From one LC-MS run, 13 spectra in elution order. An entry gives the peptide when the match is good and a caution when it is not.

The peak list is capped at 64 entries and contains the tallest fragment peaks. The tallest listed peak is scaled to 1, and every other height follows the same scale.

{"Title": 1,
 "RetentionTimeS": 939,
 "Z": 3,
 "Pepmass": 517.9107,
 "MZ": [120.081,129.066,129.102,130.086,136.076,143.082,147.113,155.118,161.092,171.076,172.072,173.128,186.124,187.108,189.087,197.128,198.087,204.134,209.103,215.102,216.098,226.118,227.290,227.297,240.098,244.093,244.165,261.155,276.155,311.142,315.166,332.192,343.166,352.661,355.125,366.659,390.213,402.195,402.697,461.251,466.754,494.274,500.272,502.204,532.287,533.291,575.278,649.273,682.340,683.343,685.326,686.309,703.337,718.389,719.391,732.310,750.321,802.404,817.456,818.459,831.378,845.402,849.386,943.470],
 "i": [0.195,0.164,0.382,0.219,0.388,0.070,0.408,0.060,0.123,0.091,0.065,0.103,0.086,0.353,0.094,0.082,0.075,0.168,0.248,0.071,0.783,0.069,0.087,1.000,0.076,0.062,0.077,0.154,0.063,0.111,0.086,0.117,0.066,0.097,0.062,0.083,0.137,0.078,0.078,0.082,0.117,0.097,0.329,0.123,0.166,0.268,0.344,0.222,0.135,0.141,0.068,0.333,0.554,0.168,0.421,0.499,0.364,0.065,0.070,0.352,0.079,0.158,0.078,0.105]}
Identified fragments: -
What it could be: not identified

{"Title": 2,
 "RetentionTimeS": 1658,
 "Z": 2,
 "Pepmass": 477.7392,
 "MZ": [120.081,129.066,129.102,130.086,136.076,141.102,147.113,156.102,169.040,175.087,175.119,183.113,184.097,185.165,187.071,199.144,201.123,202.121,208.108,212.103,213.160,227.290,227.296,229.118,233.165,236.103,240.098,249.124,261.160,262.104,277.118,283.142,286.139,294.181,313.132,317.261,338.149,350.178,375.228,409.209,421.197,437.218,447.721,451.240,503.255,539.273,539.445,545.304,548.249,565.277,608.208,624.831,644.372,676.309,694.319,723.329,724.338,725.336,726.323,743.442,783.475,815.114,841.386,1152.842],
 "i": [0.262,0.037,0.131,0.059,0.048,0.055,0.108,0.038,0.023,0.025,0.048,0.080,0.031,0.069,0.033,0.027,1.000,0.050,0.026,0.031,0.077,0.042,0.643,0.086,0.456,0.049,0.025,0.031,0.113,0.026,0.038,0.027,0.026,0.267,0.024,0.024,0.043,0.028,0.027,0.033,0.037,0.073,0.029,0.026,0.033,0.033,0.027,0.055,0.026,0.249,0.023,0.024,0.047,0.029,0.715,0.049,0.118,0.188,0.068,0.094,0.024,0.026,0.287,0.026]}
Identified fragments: 694.32 y5; 233.17 a2; 841.39 y6; 120.08 F immonium; 565.28 y4; 261.16 b2; 437.22 y3; 175.12 y1; 338.15 y2; 421.20 y6²⁺; 676.31 y5-H2O; 283.14 y4²⁺; 548.25 y4-NH3
What it could be:
* LFEQVM(diox)R (good, 90%)
Protein's organism: Homo sapiens

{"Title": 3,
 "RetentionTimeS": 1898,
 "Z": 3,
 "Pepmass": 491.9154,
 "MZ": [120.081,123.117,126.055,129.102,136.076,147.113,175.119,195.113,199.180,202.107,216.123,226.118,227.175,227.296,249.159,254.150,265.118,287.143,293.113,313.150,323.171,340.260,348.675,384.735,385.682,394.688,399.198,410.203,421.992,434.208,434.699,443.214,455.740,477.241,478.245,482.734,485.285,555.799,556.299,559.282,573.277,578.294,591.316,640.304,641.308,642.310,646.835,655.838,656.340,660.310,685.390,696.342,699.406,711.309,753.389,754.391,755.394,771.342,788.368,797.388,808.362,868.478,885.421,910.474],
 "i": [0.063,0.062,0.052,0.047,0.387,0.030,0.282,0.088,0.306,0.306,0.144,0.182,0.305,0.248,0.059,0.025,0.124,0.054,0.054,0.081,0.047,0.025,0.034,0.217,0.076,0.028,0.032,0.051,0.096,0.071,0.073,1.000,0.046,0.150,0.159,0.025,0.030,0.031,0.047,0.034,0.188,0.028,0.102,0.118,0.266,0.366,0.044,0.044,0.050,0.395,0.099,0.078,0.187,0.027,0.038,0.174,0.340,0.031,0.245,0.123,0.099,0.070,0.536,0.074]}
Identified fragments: 136.08 Y immonium; 175.12 y1; 641.31 b12-H2O²⁺; 265.12 a2; 797.39 y7; 591.32 y11²⁺; 696.34 y6; 910.47 y8; 293.11 b2; 656.34 y12²⁺ iso1; 455.74 y8²⁺; 646.84 y12-H2O²⁺; 655.84 y12²⁺; 559.28 y5; 348.68 y6²⁺; 399.20 y7²⁺; 555.80 y10²⁺
What it could be:
* YEASILTHD(-h2o)SSIR (speculative, 35%)
* YEASILTHDS(-h2o)SIR (speculative, 25%)
* YEASILTHDSS(-h2o)IR (speculative, 25%)
Protein's organism: Homo sapiens

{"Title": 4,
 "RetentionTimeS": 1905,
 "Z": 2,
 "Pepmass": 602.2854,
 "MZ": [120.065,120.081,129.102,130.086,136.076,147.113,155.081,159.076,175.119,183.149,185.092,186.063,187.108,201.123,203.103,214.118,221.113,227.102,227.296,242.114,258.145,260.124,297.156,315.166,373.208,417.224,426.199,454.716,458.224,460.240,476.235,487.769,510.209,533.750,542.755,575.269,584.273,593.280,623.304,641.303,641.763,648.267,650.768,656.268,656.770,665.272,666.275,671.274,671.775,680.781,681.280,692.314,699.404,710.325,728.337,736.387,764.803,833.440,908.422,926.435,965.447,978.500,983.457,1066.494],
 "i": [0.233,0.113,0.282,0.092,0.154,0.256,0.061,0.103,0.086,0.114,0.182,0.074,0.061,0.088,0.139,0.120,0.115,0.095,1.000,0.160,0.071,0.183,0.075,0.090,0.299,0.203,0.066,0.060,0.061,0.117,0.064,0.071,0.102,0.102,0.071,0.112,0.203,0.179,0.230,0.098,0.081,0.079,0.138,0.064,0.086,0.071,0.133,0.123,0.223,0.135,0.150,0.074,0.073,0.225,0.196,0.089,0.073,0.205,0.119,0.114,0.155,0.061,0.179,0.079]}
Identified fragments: 120.07 y1; 710.33 b7-H2O; 728.34 b7; 260.12 y3-H2O; 593.28 parent-H2O²⁺; 983.46 b10; 965.45 b10-H2O; 203.10 y2-H2O; 908.42 b9-H2O; 221.11 y2; 926.44 b9; 120.08 F immonium; 159.08 a2; 510.21 b5-H2O; 533.75 b11-H2O²⁺; 641.30 b6; 1066.49 b11-H2O; 542.76 b11²⁺; 476.24 y5; 458.22 y5-H2O; 454.72 b9-H2O²⁺
What it could be:
* EGFGHLSPTGTT (good, 90%)
Protein's organism: Homo sapiens
Termini: one end was not made by the enzyme

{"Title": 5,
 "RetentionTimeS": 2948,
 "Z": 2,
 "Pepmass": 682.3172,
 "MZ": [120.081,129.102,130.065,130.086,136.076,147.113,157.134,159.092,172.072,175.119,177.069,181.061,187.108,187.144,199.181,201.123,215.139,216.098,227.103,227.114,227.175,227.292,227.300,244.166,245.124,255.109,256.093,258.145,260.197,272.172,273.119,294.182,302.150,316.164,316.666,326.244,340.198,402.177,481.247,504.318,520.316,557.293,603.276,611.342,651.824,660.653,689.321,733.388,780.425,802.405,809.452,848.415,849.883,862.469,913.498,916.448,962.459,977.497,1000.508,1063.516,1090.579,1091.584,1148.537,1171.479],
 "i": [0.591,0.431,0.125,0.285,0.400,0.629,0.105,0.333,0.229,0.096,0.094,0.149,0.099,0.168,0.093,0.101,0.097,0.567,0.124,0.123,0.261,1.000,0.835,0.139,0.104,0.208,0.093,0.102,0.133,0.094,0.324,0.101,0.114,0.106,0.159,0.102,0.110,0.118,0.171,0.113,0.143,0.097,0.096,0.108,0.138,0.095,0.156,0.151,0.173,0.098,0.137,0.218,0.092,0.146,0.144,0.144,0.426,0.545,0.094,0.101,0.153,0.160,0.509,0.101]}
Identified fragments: 147.11 y1; 120.08 F immonium; 216.10 b2; 1148.54 y9; 129.10 y1-H2O; 962.46 y8; 159.09 W immonium; 130.09 y1-NH3; 848.42 y7; 733.39 y6; 402.18 b3; 504.32 y4; 294.18 y2
What it could be:
* SQWNN(deam)DNPLFK (good, 95%)
Protein's organism: Homo sapiens

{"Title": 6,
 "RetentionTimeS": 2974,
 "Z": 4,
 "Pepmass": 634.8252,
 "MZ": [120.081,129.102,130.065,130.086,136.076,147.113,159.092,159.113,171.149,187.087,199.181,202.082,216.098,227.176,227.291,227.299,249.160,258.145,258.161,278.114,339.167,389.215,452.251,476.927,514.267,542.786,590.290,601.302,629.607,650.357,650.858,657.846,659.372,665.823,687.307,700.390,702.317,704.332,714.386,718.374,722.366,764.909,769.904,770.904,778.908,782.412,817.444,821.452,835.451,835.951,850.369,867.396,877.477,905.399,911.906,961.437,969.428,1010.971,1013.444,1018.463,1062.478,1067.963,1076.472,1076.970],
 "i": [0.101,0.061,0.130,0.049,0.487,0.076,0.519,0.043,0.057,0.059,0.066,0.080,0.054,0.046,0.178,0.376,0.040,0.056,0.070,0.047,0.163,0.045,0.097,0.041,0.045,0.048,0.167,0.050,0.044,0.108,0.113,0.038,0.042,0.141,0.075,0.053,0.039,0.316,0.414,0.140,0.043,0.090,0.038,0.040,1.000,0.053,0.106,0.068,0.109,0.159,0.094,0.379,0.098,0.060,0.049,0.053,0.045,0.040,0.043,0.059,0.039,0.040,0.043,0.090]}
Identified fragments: 778.91 b13²⁺; 136.08 Y immonium; 714.39 b12²⁺; 867.40 y7; 704.33 y6; 590.29 y5; 835.95 b14²⁺ iso1; 650.86 b11²⁺ iso1; 835.45 b14²⁺; 650.36 b11²⁺; 850.37 y7-NH3; 202.08 int(NS); 147.11 y1; 687.31 y6-NH3; 199.18 a2; 129.10 y1-H2O; 258.15 y2-NH3; 130.09 y1-NH3; 278.11 int(YN); 227.18 b2; 389.22 y3; 769.90 b13-H2O²⁺
What it could be:
* ILTHDSSIRYLQEIYNSNNQK (good, 90%)
Protein's organism: Homo sapiens
Termini: one end was not made by the enzyme

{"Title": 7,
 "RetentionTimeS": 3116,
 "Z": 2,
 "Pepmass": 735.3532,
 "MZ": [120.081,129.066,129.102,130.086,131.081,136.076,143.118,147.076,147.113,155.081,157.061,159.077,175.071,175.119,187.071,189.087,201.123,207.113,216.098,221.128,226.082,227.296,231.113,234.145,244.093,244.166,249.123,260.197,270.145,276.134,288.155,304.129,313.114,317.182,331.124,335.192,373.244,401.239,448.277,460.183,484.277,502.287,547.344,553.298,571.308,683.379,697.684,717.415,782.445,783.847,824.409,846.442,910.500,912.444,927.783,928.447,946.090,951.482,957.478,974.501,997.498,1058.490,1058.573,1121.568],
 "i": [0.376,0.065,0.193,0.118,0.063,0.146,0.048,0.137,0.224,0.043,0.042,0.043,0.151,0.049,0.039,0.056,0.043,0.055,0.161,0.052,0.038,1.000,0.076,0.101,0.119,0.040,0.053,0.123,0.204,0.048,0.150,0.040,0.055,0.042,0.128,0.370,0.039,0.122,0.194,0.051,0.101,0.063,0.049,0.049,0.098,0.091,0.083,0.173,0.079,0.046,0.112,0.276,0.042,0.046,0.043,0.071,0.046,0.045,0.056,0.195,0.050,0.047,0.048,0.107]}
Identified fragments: 120.08 F immonium; 846.44 y6; 147.11 y1; 974.50 y7; 129.10 y1-H2O; 175.07 b2; 136.08 Y immonium; 147.08 a2; 331.12 b4-H2O; 260.20 y2; 244.09 b3-H2O; 130.09 y1-NH3; 1121.57 y8; 683.38 y5; 782.45 y6-CH4SO; 957.48 y7-NH3; 910.50 y7-CH4SO; 157.06 b2-H2O
What it could be:
* SSSSFQYM(ox)YLLK (firm, 99%)
Protein's organism: Homo sapiens
Termini: one end was not made by the enzyme

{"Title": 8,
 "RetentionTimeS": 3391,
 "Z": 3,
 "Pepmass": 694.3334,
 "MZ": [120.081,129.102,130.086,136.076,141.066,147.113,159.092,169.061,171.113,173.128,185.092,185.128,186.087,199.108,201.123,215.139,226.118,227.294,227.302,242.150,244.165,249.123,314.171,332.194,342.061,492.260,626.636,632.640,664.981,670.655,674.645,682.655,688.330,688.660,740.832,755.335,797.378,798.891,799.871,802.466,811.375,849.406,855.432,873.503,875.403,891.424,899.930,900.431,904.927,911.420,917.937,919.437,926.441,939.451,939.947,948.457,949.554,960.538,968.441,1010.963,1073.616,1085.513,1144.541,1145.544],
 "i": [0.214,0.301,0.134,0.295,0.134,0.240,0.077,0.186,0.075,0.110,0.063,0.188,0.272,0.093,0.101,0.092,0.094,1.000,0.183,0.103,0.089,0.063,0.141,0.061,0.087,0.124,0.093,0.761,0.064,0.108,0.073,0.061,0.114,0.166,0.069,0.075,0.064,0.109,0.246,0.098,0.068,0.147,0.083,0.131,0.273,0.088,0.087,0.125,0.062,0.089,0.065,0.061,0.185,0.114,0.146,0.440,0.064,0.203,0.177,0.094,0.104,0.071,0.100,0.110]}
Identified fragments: 632.64 y17³⁺; 948.46 y17²⁺; 129.10 y1-H2O; 186.09 b2; 799.87 y14²⁺; 147.11 y1; 120.08 F immonium; 169.06 b2-NH3; 688.66 parent-NH3³⁺; 849.41 y15²⁺; 939.95 y17-NH3²⁺; 130.09 y1-NH3; 900.43 y16²⁺ iso1; 939.45 y17-H2O²⁺; 688.33 parent-H2O³⁺; 670.66 y18³⁺; 891.42 y16-NH3²⁺; 342.06 int(SSE(ca)); 899.93 y16²⁺; 740.83 y13-NH3²⁺; 332.19 y3
What it could be:
* ANPTVTLFPPSSEELQANK plus a calcium ion in place of two protons (+37.947 Da), site not determined (tentative, 40%)

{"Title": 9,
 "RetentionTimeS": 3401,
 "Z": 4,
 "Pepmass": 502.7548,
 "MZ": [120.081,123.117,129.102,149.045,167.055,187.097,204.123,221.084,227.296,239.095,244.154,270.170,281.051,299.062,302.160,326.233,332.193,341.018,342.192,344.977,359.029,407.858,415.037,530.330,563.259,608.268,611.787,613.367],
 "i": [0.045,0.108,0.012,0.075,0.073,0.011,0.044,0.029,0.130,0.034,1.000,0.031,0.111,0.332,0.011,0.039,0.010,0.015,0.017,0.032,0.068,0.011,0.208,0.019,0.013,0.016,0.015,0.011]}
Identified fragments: -
What it could be: no reliable match

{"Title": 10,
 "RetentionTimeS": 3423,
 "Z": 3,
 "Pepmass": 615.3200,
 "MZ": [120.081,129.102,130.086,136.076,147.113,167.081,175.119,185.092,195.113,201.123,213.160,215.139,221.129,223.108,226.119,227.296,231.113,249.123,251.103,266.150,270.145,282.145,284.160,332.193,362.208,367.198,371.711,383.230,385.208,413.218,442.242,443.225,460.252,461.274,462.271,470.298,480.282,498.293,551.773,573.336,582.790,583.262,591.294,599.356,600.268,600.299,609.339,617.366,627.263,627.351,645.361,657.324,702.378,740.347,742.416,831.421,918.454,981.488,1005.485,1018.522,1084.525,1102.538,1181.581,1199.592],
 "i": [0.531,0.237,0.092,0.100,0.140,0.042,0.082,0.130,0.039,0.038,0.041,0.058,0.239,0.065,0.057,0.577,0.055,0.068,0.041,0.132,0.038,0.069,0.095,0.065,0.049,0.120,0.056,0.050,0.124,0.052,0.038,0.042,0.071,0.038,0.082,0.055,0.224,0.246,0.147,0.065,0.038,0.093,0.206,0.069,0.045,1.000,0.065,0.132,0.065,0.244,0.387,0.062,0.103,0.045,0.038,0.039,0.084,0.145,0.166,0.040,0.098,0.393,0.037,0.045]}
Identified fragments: 600.30 y11²⁺; 120.08 F immonium; 1102.54 y10; 645.36 b6; 498.29 b5; 627.35 b6-H2O; 129.10 y1-H2O; 480.28 b5-H2O; 591.29 y11-H2O²⁺; 1005.49 y9; 551.77 y10²⁺; 147.11 y1; 266.15 b3-H2O; 617.37 a6; 185.09 b2; 385.21 b4; 367.20 b4-H2O; 702.38 y6; 1084.53 y10-H2O; 284.16 b3; 130.09 y1-NH3; 918.45 y8; 460.25 y4; 282.15 int(PPS); 332.19 y3; 573.34 y5; 627.26 int(PPSSEE); 215.14 int(TL); 470.30 a5; 362.21 int(TLF); 1199.59 y11; 167.08 b2-H2O; 443.23 y4-NH3; 195.11 int(PP); 831.42 y7; 742.42 b7; 461.27 int(VTLF); 442.24 y4-H2O; 201.12 int(VT); 1181.58 y11-H2O
What it could be:
* PSVTLFPPSSEELQANK (firm, 99%)
Termini: one end was not made by the enzyme

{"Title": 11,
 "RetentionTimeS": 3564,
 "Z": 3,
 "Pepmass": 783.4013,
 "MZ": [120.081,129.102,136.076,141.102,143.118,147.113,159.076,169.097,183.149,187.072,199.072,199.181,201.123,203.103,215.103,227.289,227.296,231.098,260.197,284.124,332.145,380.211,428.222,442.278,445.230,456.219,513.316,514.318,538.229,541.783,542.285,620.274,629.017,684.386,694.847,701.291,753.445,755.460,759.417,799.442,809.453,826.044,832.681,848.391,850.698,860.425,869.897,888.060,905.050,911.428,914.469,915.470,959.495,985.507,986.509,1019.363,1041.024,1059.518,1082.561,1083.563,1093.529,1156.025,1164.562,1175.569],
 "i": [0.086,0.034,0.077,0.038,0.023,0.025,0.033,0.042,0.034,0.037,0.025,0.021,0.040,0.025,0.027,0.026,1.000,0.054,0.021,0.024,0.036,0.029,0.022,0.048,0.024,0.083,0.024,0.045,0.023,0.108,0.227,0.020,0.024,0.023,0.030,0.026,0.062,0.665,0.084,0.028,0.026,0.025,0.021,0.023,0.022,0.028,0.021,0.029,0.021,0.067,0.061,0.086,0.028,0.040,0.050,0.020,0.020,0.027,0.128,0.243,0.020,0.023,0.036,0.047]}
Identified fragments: 120.08 F immonium; 759.42 y7; 136.08 Y immonium; 442.28 y4; 1175.57 b10; 694.85 y13²⁺; 380.21 y7²⁺; 959.50 b8; 860.43 b7; 1059.52 y10
What it could be:
* RQLGFEEVSELQGDPGYPLGR via the M+1 peak (tentative, 50%)

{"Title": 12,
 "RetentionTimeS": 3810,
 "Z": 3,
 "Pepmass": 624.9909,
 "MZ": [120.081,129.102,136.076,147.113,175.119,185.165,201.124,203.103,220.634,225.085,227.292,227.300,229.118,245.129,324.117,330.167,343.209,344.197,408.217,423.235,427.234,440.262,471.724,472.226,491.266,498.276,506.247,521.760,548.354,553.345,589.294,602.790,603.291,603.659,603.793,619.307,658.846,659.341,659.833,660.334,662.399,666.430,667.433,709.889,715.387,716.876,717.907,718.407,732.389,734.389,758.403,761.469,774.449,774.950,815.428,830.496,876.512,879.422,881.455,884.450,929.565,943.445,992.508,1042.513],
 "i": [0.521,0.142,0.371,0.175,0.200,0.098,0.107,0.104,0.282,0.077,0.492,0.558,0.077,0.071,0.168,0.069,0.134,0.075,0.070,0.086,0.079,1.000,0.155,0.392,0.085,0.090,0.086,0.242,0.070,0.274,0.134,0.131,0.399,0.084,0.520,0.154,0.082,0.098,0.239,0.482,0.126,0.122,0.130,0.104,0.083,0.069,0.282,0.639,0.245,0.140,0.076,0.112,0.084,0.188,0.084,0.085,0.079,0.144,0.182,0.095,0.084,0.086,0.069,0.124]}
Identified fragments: 120.08 F immonium; 732.39 y6; 881.46 b7; 147.11 y1; 619.31 y5; 879.42 y7; 129.10 y1-H2O; 734.39 b6; 603.66 parent-CH4SO³⁺; 815.43 y7-CH4SO; 344.20 y3-H2O; 992.51 y8
What it could be:
* FN(deam)KPFVFLM(ox)IEQNTK (fair, 80%)

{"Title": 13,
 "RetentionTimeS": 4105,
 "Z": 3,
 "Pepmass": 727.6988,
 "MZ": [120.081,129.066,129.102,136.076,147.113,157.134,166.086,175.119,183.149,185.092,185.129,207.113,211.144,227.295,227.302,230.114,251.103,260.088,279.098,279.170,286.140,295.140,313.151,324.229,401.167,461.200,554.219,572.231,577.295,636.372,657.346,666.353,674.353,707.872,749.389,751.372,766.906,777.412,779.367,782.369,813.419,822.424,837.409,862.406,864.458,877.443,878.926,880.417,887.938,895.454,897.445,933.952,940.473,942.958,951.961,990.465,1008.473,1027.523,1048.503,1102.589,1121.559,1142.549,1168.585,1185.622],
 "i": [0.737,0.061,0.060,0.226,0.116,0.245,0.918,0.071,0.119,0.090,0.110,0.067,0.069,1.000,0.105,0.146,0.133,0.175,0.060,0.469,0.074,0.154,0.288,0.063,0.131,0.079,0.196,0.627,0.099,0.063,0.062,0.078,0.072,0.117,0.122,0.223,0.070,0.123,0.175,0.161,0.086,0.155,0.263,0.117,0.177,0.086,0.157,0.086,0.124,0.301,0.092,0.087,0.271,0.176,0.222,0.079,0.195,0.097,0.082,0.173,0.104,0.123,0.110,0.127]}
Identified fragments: 166.09 y1; 120.08 F immonium; 572.23 b6; 279.17 y2; 895.45 b9; 313.15 int(PSQ); 837.41 b16²⁺; 951.96 b18²⁺; 554.22 b6-H2O; 942.96 b18-H2O²⁺; 260.09 b3; 782.37 b8; 878.93 b17-H2O²⁺; 295.14 int(PSQ-H2O); 230.11 int(TQ); 887.94 b17²⁺; 183.15 int(PL-CO); 185.09 int(PS); 877.44 b9-H2O; 211.14 int(PL); 324.23 int(PLL); 636.37 int(PSQPLL)
What it could be:
* SGDPSQPLLPQHSSLETQLF (good, 90%)
Protein's organism: Homo sapiens
Termini: one end was not made by the enzyme

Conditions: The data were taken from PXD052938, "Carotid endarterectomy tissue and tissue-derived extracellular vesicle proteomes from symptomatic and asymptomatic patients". The sample material stems from Homo sapiens. Digestion: trypsin. The measurements used Orbitrap Exploris 480 as the mass spectrometer and HCD for fragmentation.